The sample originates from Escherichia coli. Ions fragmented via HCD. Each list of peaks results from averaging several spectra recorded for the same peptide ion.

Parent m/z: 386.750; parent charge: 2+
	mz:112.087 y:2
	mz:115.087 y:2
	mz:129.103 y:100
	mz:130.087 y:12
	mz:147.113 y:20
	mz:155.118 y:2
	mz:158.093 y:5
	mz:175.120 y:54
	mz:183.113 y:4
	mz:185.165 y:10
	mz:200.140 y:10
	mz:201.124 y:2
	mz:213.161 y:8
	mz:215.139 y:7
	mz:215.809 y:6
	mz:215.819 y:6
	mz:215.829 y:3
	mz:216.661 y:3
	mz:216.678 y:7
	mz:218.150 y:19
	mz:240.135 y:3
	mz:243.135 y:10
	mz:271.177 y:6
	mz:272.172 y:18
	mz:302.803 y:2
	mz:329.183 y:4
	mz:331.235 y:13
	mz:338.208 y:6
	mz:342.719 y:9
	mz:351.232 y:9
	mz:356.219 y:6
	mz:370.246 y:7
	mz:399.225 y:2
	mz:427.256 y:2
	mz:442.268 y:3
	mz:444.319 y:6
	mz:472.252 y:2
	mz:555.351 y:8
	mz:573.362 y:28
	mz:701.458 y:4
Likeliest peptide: AKEILAK (99%)
PTMs: none; Calculated mass: 771.4854 Da; Intensity explained: 62%; Bond coverage: 6 of 6
Ion assignments:
147.113	y1
218.150	y2
331.235	y3
444.319	y4
573.362	y5
701.458	y6
351.232	y6^2
200.140	b2
329.183	b3
442.268	b4
555.351	b5
129.103	y1-H2O
130.087	y1-NH3
201.124	y2-NH3
342.719	y6-NH3^2
183.113	b2-NH3
338.208	internal-EIL-H2O
356.219	internal-EIL
427.256	internal-EILA